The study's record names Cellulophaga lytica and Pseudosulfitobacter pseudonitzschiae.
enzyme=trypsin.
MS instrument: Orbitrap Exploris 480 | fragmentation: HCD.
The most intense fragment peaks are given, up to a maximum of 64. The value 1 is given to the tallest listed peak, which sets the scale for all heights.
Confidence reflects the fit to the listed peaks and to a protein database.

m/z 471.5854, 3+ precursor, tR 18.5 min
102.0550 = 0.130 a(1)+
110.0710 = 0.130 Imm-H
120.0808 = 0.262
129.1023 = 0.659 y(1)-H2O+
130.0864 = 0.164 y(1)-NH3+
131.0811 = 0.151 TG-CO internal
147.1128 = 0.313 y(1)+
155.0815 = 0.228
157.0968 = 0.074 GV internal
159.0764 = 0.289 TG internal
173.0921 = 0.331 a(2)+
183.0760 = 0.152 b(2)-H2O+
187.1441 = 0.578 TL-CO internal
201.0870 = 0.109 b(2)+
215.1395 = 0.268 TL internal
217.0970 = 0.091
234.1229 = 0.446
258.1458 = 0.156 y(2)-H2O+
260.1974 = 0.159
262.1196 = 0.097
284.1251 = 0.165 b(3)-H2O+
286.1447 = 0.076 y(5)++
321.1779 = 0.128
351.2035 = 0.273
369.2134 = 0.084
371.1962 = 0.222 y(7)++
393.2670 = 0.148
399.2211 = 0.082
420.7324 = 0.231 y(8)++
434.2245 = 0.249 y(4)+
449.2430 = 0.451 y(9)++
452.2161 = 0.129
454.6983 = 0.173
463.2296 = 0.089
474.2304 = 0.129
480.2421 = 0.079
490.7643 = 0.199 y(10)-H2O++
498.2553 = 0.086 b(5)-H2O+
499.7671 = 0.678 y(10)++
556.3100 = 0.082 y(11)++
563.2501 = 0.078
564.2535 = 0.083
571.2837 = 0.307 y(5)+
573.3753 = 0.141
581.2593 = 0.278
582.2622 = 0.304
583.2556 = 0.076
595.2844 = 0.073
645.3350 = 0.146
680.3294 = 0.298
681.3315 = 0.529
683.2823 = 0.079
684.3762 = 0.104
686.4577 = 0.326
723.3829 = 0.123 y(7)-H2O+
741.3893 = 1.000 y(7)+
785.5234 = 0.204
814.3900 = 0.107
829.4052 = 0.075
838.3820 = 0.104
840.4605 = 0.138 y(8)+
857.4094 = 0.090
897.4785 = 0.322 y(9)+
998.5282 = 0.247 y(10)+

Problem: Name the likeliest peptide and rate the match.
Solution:
1) EATLTGVGLHTGEK, very high, 99%
Likely interfering peptide: NFVEMSSK, charge 2, m/z 471.22; its peaks: b(2)+ 262.12, y(3)+ 321.18, y(4)+ 452.22, y(5)+ 581.26, y(6)+ 680.33